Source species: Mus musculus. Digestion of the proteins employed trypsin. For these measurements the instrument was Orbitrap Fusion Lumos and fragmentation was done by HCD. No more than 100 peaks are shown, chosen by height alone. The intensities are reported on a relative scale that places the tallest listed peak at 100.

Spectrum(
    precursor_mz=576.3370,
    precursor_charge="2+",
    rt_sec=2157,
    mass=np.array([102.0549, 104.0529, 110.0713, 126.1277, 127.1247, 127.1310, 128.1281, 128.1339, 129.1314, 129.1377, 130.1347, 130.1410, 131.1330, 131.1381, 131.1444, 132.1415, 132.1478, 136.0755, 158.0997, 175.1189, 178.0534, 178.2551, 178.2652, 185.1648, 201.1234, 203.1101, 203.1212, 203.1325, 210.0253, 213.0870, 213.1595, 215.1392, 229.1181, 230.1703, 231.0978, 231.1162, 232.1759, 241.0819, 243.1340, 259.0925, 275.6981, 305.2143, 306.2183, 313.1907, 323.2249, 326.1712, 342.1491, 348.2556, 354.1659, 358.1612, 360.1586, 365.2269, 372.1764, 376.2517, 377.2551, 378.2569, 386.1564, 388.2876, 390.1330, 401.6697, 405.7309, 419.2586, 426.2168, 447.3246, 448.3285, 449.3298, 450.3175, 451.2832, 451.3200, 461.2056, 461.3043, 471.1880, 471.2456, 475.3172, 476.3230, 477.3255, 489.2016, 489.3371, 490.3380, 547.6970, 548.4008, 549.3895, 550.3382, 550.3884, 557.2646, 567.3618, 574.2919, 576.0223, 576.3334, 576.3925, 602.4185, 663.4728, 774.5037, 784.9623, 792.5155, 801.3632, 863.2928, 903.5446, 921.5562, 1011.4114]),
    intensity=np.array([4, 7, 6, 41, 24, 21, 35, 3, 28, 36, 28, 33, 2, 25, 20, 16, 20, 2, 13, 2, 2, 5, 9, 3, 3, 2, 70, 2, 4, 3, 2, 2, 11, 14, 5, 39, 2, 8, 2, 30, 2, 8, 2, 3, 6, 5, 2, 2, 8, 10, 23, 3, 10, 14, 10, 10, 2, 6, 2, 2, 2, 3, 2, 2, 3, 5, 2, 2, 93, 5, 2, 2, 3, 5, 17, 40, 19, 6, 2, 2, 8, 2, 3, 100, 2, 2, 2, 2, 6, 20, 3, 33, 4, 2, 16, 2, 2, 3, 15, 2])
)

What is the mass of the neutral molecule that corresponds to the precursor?
It is 1150.659 Da, since (m/z − 1.00728) × 2 gives that value.

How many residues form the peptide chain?
7 residues long.

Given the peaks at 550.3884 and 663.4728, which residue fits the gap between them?
That is a gap of 113.0844, so it matches leucine or isoleucine (L/I) (residue mass 113.0841).

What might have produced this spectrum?
MVEEIVK(+304.21), probability 98%

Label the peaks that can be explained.
ion	m/z
y2	550.3884
y1	451.3200
a2	203.1212
reporter	126.1277
b2	231.1162
reporter	129.1377
reporter	128.1281
reporter	130.1410
y3	663.4728
int. EE	259.0925
reporter	129.1314
reporter	130.1347
reporter	131.1381
reporter	127.1247
b3	360.1586
reporter	127.1310
reporter	132.1478
reporter	131.1444
b4	489.2016
reporter	132.1415
y4	792.5155
y5	921.5562
int. VE	229.1181
int. VEE	358.1612
int. EEI	372.1764
intact tag	305.2143
int. EE-H2O	241.0819
int. EEI-H2O	354.1659
M immonium	104.0529
precursor++	576.3334
int. EE-CO	231.0978
a4	461.2056
y4-H2O	774.5037
E immonium	102.0549
y5-H2O	903.5446
int. IV-CO	185.1648
int. VEEI	471.2456
reporter	128.1339
int. VE-CO	201.1234
int. IV	213.1595
b3-H2O	342.1491
int. EI-CO	215.1392
int. EI	243.1340
b4-H2O	471.1880
reporter	131.1330
intact tag 13C	306.2183

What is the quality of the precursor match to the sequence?
Referenced to the computed m/z of 576.3369, the error is +0.2 ppm.